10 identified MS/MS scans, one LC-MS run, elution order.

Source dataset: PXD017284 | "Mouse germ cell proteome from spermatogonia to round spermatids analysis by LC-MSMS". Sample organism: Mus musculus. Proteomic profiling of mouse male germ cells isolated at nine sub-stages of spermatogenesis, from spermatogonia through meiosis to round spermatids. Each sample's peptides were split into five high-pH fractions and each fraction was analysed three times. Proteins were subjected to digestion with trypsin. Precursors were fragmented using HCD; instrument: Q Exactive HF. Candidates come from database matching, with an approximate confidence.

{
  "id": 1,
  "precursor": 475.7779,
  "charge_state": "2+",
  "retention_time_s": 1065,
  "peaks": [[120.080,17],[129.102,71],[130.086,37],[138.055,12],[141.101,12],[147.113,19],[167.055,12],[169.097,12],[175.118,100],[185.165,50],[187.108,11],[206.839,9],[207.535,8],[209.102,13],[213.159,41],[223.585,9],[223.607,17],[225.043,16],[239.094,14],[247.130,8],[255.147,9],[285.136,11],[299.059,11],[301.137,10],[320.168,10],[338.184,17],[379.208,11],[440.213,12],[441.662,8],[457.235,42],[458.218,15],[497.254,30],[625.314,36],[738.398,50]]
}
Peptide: VLLQAHNR
ID confidence: probable
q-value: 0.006; Neutral mass: 949.541 Da
Annotation: 175.118 y1; 738.398 y6; 185.165 a2; 213.159 b2; 625.314 y5; 497.254 y4; 209.102 internal-AH

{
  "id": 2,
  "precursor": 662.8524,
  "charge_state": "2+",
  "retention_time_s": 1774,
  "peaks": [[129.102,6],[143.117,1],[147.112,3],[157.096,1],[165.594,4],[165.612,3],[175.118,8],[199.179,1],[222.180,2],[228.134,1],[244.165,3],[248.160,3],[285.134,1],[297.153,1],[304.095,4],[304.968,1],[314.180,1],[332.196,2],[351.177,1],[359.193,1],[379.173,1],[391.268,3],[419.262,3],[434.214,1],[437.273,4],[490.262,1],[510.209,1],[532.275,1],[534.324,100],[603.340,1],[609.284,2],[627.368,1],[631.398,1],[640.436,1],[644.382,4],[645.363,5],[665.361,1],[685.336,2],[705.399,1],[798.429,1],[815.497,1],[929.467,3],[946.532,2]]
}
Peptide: SPGHMVILNQTK
ID confidence: probable
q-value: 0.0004; Neutral mass: 1323.690 Da
Annotation: 129.102 y1-H2O; 147.112 y1; 248.160 y2; 946.532 y8; 609.284 b6; 490.262 y4; 815.497 y7; 157.096 a2; 603.340 y5; 351.177 a4; 510.209 b5; 379.173 b4; 359.193 y3-NH3

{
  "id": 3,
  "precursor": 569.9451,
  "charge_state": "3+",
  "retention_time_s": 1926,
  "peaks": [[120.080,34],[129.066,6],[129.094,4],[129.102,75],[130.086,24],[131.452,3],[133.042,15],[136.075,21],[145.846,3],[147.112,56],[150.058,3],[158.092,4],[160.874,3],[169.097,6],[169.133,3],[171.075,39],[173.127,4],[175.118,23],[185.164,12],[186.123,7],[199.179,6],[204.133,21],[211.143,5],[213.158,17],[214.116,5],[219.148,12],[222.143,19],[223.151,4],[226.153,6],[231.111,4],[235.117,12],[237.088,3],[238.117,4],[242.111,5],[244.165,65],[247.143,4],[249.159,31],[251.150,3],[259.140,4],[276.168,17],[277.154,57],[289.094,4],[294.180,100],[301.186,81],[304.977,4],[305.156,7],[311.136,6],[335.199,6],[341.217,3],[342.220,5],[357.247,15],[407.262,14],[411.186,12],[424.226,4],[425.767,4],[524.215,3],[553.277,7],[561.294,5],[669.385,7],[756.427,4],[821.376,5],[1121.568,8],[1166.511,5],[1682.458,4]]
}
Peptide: [Acetyl]-AGAC[Carbamidomethyl]GKPHMSPASLPGK
ID confidence: secure
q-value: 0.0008; Neutral mass: 1706.813 Da
Annotation: 301.186 y3; 129.102 y1-H2O; 147.112 y1; 171.075 b2; 130.086 y1-NH3; 204.133 y2; 133.042 imm C(cam); 411.186 b8 2+; 1121.568 y11; 669.385 y7; 186.123 y2-H2O; 335.199 y7 2+; 821.376 b8; 242.111 b3; 214.116 a3; 561.294 y11 2+; 756.427 y8; 289.094 internal-GAC[Carbamidomethyl]; 251.150 y5 2+

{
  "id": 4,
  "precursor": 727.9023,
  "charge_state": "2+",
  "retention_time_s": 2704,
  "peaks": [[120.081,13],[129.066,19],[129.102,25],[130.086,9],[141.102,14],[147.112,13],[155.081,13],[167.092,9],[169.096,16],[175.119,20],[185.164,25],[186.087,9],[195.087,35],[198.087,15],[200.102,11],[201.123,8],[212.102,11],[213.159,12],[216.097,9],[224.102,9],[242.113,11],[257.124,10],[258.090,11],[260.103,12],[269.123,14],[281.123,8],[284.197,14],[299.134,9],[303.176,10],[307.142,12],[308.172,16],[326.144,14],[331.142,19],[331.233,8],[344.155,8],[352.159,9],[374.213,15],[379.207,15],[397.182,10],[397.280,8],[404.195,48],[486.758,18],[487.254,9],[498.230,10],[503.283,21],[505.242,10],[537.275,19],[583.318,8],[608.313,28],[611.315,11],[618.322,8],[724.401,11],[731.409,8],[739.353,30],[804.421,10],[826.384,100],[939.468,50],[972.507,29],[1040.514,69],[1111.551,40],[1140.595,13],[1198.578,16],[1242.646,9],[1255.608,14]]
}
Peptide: VLSSSHLLLTPC[Carbamidomethyl]K
ID confidence: secure
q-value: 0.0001; Neutral mass: 1453.790 Da
Annotation: 404.195 y3; 129.102 y1-H2O; 185.164 a2; 147.112 y1; 307.142 y2; 213.159 b2; 724.401 b7; 611.315 b6; 505.242 y4; 130.086 y1-NH3; 1242.646 y11; 731.409 y6; 618.322 y5; 583.318 a6
Another precursor seems to contribute: AGAGSATLSMAYAGAR [z=2] - 129.066 b2; 175.119 y1; 200.102 b3; 257.124 b4; 303.176 y3; 344.155 b5; 374.213 y4; 537.275 y5; 608.313 y6; 739.353 y7; 826.384 y8; 939.468 y9; 1040.514 y10; 1111.551 y11; 1198.578 y12; 1255.608 y13

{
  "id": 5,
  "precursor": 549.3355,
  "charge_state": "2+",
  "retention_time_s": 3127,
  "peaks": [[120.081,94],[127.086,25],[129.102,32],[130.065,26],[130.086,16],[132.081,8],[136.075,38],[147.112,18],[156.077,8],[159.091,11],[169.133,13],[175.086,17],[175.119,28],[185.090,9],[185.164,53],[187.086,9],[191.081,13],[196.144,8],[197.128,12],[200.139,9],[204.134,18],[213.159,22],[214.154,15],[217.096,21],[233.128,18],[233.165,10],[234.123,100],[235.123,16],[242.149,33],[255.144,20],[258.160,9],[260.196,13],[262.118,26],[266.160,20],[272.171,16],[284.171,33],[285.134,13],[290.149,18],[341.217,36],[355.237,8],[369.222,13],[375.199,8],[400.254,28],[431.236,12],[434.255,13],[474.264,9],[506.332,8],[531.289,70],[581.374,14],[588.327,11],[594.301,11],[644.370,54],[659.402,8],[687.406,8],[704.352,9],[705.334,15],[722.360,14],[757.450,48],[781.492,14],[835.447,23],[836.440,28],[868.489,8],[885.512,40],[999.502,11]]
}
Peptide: VIQLLGTTPR
ID confidence: secure
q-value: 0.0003; Neutral mass: 1096.656 Da
Annotation: 531.289 y5; 644.370 y6; 185.164 a2; 757.450 y7; 885.512 y8; 341.217 b3; 175.119 y1; 213.159 b2; 255.144 y2-NH3; 272.171 y2; 434.255 y8-H2O 2+; 474.264 y4; 868.489 y8-NH3
Another precursor seems to contribute: NFIQYFHK [z=2] - 147.112 y1; 262.118 b2; 284.171 y2; 375.199 b3; 431.236 y3; 594.301 y4; 722.360 y5; 835.447 y6

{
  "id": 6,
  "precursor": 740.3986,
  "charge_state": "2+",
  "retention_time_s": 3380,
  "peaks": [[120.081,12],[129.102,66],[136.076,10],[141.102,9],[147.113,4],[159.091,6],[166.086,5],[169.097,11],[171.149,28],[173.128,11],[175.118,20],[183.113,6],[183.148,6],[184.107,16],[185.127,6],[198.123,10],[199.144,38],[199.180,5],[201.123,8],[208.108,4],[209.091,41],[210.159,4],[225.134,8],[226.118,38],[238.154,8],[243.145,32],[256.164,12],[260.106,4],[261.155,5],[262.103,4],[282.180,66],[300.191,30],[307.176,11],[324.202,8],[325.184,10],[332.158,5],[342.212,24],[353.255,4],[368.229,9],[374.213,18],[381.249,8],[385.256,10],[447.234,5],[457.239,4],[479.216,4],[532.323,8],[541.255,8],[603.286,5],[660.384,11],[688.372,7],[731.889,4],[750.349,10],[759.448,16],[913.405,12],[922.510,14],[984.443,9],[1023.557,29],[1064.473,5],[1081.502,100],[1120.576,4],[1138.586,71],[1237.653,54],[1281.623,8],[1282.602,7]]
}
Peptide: NKVDTYVQFPLR
ID confidence: secure
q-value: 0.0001; Neutral mass: 1478.783 Da
Annotation: 1138.586 y9; 1237.653 y10; 226.118 b2-NH3; 243.145 b2; 1023.557 y8; 342.212 b3; 175.118 y1; 759.448 y6; 922.510 y7; 120.081 imm F; 660.384 y5; 136.076 imm Y; 325.184 b3-NH3; 385.256 y3; 368.229 y3-NH3; 324.202 b3-H2O; 541.255 b5-NH3; 532.323 y4; 225.134 b2-H2O; 1120.576 y9-H2O; 457.239 b4; 731.889 parent-NH3 2+

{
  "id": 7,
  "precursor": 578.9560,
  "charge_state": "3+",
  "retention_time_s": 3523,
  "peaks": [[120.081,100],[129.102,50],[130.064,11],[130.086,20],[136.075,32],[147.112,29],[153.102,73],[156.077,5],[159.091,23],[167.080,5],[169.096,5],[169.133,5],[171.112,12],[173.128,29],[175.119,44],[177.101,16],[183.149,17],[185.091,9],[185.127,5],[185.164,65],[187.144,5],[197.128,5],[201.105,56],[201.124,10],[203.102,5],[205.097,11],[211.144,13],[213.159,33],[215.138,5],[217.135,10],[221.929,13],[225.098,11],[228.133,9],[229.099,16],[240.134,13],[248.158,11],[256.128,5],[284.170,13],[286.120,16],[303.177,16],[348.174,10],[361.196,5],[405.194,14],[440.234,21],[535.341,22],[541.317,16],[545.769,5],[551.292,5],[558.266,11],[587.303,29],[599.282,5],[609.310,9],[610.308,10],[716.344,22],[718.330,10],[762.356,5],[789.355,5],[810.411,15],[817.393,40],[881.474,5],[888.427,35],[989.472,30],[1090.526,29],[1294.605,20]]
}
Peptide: LVPMGFTTATEFHQR
ID confidence: secure
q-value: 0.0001; Neutral mass: 1733.846 Da
Annotation: 120.081 imm F; 185.164 a2; 201.105 internal-PM-CO; 175.119 y1; 817.393 y6; 888.427 y7; 213.159 b2; 989.472 y8; 587.303 y4; 1090.526 y9; 716.344 y5; 440.234 y3; 1294.605 y11; 177.101 internal-GF-CO; 303.177 y2; 229.099 internal-PM; 286.120 internal-PMG; 205.097 internal-GF; 185.091 internal-TT-H2O; 197.128 internal-VP; 169.133 internal-VP-CO; 203.102 internal-TT; 545.769 y9 2+

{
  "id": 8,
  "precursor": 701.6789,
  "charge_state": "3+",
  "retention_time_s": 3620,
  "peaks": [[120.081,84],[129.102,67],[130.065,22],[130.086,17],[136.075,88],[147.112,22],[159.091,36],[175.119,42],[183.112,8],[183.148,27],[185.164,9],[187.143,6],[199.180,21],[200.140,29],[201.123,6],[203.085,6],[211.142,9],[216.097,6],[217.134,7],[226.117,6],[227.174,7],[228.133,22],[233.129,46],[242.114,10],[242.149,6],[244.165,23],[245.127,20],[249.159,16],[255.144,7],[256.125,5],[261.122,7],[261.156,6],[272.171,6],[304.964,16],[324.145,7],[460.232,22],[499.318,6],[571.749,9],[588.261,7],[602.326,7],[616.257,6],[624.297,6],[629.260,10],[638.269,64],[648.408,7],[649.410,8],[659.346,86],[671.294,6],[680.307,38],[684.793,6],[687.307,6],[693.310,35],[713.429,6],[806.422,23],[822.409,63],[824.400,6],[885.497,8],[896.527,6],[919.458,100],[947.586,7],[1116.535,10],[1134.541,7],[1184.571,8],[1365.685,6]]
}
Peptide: KLSVAC[Carbamidomethyl]FYGGTPYGGQIER
ID confidence: probable
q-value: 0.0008; Neutral mass: 2102.015 Da
Annotation: 919.458 y8; 136.075 imm Y; 659.346 b6; 120.081 imm F; 822.409 y7; 233.129 internal-PY-CO; 175.119 y1; 806.422 b7; 460.232 y8 2+; 1116.535 y11-H2O; 1184.571 b11; 183.112 internal-LS-H2O; 602.326 y5; 261.122 internal-PY; 1134.541 y11; 216.097 internal-GGT; 201.123 internal-LS; 242.149 internal-QI; 499.318 b5

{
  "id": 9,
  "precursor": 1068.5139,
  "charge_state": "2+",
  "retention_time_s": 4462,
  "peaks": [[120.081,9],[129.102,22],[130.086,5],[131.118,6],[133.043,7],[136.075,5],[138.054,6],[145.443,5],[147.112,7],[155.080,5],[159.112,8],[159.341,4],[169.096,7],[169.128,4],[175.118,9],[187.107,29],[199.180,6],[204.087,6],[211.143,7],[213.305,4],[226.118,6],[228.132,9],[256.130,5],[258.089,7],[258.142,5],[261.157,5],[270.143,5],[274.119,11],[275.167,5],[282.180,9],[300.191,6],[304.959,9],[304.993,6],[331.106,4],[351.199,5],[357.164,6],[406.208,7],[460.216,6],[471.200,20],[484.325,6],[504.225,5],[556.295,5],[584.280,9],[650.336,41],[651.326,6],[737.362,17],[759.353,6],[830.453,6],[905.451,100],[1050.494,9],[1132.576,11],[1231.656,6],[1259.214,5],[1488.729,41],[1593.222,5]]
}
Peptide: SVLC[Carbamidomethyl]STPC[Carbamidomethyl]VNIPASPFMQK
ID confidence: secure
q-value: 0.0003; Neutral mass: 2135.013 Da
Annotation: 905.451 y8; 650.336 y5; 1488.729 y13; 187.107 b2; 129.102 y1-H2O; 471.200 internal-PC[Carbamidomethyl]VN; 737.362 y6; 274.119 internal-LC[Carbamidomethyl]; 1132.576 y10; 282.180 b3-H2O; 120.081 imm F; 584.280 internal-PC[Carbamidomethyl]VNI; 228.132 internal-NI; 159.112 a2; 147.112 y1; 258.089 internal-PC[Carbamidomethyl]; 211.143 internal-IP; 133.043 imm C(cam); 406.208 y3; 169.096 b2-H2O; 300.191 b3; 460.216 b4; 258.142 y2-NH3; 275.167 y2; 504.225 internal-PFMQ; 256.130 internal-PAS; 130.086 y1-NH3

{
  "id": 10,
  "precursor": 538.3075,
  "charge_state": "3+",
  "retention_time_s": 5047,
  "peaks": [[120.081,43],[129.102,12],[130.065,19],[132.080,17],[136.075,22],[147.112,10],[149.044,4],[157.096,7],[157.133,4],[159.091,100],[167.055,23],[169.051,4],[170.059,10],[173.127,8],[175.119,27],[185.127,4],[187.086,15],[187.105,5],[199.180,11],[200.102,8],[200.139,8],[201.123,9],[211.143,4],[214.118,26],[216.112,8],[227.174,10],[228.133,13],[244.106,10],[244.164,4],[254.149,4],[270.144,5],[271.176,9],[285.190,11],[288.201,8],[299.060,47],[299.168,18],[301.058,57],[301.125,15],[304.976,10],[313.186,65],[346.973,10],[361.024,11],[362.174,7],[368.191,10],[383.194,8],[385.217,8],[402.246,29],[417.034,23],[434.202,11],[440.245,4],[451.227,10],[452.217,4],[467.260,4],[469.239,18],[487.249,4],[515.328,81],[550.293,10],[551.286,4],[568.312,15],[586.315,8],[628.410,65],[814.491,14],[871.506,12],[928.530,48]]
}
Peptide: QAVTSVVGGWLLNLR
ID confidence: secure
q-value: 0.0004; Neutral mass: 1611.901 Da
Annotation: 159.091 imm W; 515.328 y4; 313.186 internal-VVGG; 628.410 y5; 928.530 y8; 402.246 y3; 175.119 y1; 214.118 internal-VGG; 469.239 b5-H2O; 299.168 b3; 568.312 b6-H2O; 814.491 y6; 228.133 internal-LN; 129.102 internal-VG-CO; 871.506 y7; 199.180 internal-LL-CO; 244.106 internal-GW; 227.174 internal-LL; 271.176 a3; 201.123 internal-VT; 288.201 y2; 216.112 internal-GW-CO; 385.217 y3-NH3; 200.139 internal-LN-CO; 383.194 b4-NH3; 200.102 b2; 586.315 b6; 173.127 internal-VT-CO; 157.096 internal-VG; 487.249 b5